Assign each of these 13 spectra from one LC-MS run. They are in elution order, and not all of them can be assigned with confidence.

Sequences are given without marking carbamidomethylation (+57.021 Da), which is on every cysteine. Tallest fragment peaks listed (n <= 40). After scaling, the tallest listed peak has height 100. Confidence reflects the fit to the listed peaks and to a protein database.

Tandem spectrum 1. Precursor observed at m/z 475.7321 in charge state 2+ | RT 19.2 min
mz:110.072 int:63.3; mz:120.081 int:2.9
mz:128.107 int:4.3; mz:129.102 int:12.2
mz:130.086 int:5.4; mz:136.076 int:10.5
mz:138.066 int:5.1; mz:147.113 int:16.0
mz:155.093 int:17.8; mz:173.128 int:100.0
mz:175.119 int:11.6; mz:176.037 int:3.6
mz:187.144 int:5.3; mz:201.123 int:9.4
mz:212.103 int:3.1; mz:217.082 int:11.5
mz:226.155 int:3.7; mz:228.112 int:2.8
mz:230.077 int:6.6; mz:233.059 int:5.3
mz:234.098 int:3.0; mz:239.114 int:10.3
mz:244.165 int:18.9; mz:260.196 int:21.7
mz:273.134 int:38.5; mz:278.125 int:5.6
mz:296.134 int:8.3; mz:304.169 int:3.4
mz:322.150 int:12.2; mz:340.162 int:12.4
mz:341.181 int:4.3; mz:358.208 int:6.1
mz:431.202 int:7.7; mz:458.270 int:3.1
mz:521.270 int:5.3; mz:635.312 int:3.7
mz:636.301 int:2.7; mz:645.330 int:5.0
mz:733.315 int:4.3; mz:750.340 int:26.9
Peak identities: no assignments
Best hit: unidentified

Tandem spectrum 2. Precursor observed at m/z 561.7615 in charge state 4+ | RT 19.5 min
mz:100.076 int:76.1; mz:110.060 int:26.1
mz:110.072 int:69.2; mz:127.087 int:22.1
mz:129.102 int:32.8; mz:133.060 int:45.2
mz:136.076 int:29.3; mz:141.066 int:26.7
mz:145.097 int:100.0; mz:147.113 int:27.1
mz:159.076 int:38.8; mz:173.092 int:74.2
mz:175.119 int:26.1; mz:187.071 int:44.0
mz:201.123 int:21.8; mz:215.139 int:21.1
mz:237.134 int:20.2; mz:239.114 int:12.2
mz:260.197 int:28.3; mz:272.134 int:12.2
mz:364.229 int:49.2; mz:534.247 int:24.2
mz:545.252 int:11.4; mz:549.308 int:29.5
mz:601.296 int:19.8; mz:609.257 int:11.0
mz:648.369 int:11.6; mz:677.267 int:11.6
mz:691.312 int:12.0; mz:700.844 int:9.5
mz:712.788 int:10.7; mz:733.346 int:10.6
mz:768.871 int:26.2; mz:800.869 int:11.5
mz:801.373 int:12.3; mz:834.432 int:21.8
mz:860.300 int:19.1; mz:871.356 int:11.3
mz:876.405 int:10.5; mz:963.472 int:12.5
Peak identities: y1 +K (147.113); y2 +L (260.197); y5 +AAM[Oxidation] (549.308); y6 +V (648.369); y8 +DA (834.432); y9 +E (963.472); y11²⁺ +TH (601.296); y14²⁺ +HFD (800.869); y14³⁺ (534.247); y19³⁺ (691.312); b2 +AT (173.092); y1-H2O (129.102); y14-CH4SO²⁺ (768.871); a2 (145.097); int TG-H2O (141.066); int TG (159.076); int GE (187.071); int VH (237.134); int TH (239.114); imm H (110.072); y14²⁺+i (801.373)
Best hit: ATGEADVHFDTHEDAVAAM[Oxidation]LK (0.90)
Precursor error: +0.2 ppm; Protein: G-rich sequence factor 1 (Grsf1, Q8C5Q4); Organism: Mus musculus

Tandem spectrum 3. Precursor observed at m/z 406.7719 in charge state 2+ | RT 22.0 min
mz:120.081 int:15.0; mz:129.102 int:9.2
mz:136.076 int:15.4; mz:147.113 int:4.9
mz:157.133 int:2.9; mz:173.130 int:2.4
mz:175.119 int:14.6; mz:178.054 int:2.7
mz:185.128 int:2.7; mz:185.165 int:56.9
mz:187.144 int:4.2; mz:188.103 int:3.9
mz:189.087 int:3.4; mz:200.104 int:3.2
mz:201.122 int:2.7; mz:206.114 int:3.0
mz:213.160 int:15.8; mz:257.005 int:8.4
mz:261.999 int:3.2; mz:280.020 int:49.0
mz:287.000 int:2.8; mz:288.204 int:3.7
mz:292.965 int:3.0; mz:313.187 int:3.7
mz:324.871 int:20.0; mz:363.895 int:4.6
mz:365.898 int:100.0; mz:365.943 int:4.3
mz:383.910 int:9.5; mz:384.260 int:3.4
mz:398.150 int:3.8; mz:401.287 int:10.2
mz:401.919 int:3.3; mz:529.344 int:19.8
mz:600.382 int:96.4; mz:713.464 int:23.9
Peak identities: y1 +R (175.119); y2 +L (288.204); y3 +L (401.287); y4 +Q (529.344); y5 +A (600.382); y6 +L (713.464); b2 +VL (213.160); y3-NH3 (384.260); a2 (185.165); int LA-CO (157.133); int LA (185.128); int AQ (200.104); int LAQ (313.187)
Best hit: VLAQLLR (0.98)
Precursor error: +1.6 ppm; Protein: ProSAAS (Pcsk1n, Q9QXV0); Organism: Mus musculus

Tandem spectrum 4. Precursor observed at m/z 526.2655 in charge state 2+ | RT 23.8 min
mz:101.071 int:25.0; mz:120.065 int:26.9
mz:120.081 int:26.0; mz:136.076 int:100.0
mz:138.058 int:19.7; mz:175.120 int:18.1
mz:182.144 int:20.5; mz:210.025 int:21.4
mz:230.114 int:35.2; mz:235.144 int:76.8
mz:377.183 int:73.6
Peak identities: no assignments
Best hit: no peptide assigned

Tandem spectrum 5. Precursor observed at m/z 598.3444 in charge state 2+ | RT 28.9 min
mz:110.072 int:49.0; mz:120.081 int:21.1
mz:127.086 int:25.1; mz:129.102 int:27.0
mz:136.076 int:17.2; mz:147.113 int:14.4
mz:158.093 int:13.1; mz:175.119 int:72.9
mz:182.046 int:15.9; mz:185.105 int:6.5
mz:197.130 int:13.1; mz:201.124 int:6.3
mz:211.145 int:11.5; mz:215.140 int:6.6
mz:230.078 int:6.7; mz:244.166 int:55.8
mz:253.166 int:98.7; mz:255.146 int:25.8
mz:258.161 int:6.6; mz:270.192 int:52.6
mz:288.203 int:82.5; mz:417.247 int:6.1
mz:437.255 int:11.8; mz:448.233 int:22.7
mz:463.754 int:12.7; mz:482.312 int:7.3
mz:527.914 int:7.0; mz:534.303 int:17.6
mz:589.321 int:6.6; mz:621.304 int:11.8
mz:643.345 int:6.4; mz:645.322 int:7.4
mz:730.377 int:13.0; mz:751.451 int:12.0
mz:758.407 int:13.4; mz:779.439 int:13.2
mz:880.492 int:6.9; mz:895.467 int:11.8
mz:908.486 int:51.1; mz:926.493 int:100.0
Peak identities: y1 +R (175.119); y2 +I (288.203); y3 +E (417.247); y5 +PE (643.345); y6 +S (730.377); y8 +PV (926.493); y8²⁺ (463.754); b2 +LR (270.192); b7 (779.439); b8 +E (908.486); y1-NH3 (158.093); b2-NH3 (253.166); a7 (751.451); a8 (880.492); int PV (197.130)
Best hit: LRPVSPEEIR (0.99)
Precursor error: +1.8 ppm; Protein: Protein spire homolog 1 (Spire1, Q52KF3); Organism: Mus musculus

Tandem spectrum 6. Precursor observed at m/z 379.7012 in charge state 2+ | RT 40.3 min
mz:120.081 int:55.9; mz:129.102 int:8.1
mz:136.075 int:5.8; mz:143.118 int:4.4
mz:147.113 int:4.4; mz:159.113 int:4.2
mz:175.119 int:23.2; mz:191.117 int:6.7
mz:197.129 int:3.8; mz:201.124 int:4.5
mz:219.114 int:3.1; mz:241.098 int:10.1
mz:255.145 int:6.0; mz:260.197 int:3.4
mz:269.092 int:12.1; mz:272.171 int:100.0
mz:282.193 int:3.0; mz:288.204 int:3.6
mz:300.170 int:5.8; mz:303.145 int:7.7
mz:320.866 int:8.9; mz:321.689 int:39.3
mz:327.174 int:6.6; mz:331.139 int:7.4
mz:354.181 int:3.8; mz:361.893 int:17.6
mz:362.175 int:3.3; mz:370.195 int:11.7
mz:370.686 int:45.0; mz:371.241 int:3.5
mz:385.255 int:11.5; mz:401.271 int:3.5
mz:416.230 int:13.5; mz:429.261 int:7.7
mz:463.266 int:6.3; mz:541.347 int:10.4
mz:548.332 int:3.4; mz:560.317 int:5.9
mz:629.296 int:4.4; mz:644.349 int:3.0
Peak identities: no assignments
Best hit: no reliable match

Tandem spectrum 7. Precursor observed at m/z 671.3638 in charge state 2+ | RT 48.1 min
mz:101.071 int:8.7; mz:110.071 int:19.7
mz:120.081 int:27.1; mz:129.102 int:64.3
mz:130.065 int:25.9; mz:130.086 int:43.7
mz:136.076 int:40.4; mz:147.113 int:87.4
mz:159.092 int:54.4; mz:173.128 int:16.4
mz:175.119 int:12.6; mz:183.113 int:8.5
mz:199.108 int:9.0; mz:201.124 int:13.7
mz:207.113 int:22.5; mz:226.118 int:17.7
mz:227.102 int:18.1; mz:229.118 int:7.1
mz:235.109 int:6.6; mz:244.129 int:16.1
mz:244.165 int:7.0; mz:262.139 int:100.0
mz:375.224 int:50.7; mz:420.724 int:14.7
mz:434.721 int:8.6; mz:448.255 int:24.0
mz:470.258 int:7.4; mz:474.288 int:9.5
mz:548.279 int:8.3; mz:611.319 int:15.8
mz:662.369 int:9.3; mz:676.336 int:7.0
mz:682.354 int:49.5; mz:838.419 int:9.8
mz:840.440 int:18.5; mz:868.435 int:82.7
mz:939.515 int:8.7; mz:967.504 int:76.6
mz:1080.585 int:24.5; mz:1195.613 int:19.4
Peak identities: no assignments
Best hit: unassigned

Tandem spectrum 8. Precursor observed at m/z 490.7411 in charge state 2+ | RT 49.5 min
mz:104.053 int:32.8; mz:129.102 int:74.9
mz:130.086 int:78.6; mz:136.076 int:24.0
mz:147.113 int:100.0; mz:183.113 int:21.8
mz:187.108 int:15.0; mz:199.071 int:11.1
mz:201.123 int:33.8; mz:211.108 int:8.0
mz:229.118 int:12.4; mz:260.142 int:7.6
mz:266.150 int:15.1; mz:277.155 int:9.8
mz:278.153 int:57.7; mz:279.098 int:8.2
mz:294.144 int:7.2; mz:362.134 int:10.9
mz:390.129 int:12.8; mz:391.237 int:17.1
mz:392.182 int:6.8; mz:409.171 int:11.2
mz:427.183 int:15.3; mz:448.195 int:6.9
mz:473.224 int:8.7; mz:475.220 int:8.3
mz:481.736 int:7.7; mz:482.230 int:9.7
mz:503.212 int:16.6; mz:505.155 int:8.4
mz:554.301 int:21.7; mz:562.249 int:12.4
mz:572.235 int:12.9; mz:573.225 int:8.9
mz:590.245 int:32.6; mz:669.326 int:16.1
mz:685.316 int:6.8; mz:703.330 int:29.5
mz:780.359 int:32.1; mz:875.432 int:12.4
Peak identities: no assignments
Best hit: not identified

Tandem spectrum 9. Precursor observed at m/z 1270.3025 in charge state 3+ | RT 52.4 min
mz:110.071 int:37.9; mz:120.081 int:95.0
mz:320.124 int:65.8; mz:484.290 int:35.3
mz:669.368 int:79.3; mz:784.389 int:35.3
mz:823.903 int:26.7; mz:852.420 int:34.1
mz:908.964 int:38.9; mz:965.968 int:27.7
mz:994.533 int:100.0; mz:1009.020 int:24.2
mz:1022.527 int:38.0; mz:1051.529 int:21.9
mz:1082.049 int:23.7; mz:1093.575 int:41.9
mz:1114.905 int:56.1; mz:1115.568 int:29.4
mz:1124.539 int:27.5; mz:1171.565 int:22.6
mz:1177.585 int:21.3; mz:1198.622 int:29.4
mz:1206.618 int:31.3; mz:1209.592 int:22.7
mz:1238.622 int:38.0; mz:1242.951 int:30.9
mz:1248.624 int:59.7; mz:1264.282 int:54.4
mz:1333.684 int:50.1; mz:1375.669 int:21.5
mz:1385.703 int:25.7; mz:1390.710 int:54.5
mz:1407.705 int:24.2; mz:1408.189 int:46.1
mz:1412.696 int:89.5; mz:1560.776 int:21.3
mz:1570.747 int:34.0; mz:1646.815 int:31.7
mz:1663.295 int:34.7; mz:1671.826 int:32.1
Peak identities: no assignments
Best hit: unassigned

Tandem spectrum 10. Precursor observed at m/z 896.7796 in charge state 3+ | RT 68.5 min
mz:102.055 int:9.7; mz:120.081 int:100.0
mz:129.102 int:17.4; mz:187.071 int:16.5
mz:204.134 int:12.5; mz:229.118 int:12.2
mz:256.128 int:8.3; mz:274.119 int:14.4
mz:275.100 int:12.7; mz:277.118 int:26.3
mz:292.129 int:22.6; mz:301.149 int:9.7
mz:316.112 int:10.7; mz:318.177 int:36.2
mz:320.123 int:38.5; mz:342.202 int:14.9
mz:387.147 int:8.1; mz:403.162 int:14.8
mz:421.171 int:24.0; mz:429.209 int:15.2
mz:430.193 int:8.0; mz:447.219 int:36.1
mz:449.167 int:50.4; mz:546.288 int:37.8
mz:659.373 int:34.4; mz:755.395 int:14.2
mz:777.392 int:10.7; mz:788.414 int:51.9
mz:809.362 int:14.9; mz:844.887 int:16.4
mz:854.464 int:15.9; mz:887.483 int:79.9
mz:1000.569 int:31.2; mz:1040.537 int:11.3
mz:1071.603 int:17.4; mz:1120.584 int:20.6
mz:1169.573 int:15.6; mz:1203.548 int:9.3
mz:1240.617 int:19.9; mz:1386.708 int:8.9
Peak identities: no assignments
Best hit: unknown

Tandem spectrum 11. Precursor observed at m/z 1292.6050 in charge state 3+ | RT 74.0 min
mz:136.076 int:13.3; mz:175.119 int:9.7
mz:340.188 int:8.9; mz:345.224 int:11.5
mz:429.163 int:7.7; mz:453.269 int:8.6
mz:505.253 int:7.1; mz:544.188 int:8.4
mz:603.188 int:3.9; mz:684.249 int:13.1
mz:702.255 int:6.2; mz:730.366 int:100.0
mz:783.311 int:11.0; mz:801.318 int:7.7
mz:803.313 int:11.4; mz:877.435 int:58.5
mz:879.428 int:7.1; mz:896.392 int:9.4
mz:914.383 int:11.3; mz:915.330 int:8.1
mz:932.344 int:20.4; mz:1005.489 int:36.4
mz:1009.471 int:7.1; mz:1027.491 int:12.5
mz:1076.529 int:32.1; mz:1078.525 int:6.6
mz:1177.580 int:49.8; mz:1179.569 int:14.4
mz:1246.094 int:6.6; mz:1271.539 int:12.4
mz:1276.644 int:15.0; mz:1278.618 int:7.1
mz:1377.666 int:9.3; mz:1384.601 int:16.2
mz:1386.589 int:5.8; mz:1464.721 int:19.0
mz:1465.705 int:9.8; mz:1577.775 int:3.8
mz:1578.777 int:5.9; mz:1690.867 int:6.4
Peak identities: no assignments
Best hit: unidentified

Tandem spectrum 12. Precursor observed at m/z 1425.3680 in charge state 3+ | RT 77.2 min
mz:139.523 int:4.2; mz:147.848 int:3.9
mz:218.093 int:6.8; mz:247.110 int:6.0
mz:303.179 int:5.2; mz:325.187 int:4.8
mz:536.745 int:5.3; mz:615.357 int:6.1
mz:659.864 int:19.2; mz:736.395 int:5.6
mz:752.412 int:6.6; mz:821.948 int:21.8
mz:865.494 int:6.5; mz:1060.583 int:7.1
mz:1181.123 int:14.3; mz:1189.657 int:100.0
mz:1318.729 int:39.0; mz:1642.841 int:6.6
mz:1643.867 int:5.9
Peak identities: no assignments
Best hit: no confident match

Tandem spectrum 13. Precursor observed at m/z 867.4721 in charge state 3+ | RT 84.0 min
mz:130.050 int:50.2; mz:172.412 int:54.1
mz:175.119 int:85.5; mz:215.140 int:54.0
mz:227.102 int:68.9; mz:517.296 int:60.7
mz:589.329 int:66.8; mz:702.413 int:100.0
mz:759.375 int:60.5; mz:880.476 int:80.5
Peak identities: y1 +R (175.119); y5 (589.329); y6 +L (702.413); b2 +TL (215.140); int EP (227.102)
Best hit: TLTLLAEVVEPGSTAESSLLSVLDR (0.60)

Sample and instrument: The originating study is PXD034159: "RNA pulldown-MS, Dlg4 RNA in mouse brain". The sample originates from Mus musculus. The sample: material: brain lysate; extract: RNA pulldown eluate (biotin elution). Cleaved with trypsin. The instrument used was Q Exactive HF.